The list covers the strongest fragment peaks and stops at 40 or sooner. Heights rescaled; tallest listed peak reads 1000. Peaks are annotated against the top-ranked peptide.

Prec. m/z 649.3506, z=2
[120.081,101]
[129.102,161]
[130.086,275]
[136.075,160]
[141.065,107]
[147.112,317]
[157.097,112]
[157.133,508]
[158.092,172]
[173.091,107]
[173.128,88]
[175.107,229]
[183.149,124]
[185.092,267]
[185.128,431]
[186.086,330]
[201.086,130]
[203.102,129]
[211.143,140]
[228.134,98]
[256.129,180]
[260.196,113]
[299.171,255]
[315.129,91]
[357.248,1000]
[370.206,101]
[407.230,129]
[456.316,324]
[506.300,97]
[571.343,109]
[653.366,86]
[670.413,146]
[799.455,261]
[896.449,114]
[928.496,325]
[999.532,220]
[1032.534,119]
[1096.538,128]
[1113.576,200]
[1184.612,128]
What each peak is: 129.10 (y1-H2O) | 130.09 (y1-NH3) | 147.11 (y1) | 157.13 (a2) | 158.09 (internal AN-CO) | 173.09 (internal AE-CO) | 183.15 (internal PI-CO) | 185.13 (b2) | 186.09 (internal AN) | 201.09 (internal AE) | 211.14 (internal PI) | 260.20 (y2) | 299.17 (b3) | 315.13 (internal NAE) | 357.25 (y3) | 370.21 (b4) | 456.32 (y4) | 571.34 (y5) | 670.41 (y6) | 799.46 (y7) | 928.50 (y8) | 999.53 (y9) | 1113.58 (y10) | 1184.61 (y11)
Sequence: IANAEEVDVPIK
Match probability: 0.99
Molecular formula: C57H96N14O20; Mass error: -4.5 ppm; Backbone bonds with an ion: 11 of 11; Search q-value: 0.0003; Source protein: Ephrin type-B receptor 2 (EPHB2, P29323); Location: 227-238; Cleavage: one end was not made by the enzyme; Order taken from the database: none

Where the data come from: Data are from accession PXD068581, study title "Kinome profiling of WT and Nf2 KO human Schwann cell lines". The material is from Homo sapiens. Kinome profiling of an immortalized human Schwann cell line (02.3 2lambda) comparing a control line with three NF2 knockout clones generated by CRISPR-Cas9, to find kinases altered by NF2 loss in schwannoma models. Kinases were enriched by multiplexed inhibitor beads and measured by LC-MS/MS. The digest was prepared with trypsin. Recorded with HCD fragmentation (instrument: Q Exactive HF).